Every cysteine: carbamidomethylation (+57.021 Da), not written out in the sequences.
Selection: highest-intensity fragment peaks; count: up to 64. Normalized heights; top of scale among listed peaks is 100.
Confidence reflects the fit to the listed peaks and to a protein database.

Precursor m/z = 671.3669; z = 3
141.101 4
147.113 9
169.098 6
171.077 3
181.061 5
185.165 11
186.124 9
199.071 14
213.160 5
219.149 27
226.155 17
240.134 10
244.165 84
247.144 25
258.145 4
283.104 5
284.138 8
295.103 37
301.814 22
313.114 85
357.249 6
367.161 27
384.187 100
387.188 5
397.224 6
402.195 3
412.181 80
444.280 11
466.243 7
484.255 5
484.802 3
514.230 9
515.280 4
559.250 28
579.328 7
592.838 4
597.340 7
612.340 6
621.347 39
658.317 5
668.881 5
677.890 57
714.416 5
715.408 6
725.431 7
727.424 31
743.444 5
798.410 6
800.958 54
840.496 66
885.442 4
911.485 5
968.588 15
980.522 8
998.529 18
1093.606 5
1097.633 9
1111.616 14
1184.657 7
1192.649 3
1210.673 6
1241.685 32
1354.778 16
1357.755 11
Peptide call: (-18.01)-ESNVFVIGSEKPWISLPK (0.75) or other (0.25)
Neutral mass: 2011.079 Da
Matched peaks: 147.113 y1; 171.077 a2; 181.061 b2-H2O; 185.165 internal VI-CO; 199.071 b2; 213.160 internal VI; 219.149 internal VF-CO; 226.155 y2-H2O; 240.134 internal EK-H2O; 244.165 y2; 247.144 internal VF; 258.145 internal EK; 284.138 internal PW; 295.103 b3-H2O; 313.114 b3; 357.249 y3; 384.187 a4; 387.188 internal IGSE; 397.224 internal PWI; 402.195 internal GSEK; 412.181 b4; 444.280 y4; 484.255 internal PWIS; 484.802 y8++; 559.250 b5; 592.838 y10++; 597.340 internal PWISL; 612.340 y11-H2O++; 621.347 y11++; 658.317 b6; 668.881 y12-H2O++; 677.890 y12++; 725.431 y6-H2O; 727.424 y13++; 743.444 y6; 800.958 y14++; 840.496 y7; 968.588 y8; 1097.633 y9; 1184.657 y10; 1241.685 y11; 1354.778 y12

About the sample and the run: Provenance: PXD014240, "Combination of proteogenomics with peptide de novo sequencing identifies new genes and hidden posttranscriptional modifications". Taxonomy: Sordaria macrospora. The sample: strain: R19027 (wild type); genotype: wild type; genome: PRJNA391581; material: mycelium; time: 7 days; medium: BMM liquid medium; method: trypsin digestion, pH 8. enzyme=trypsin.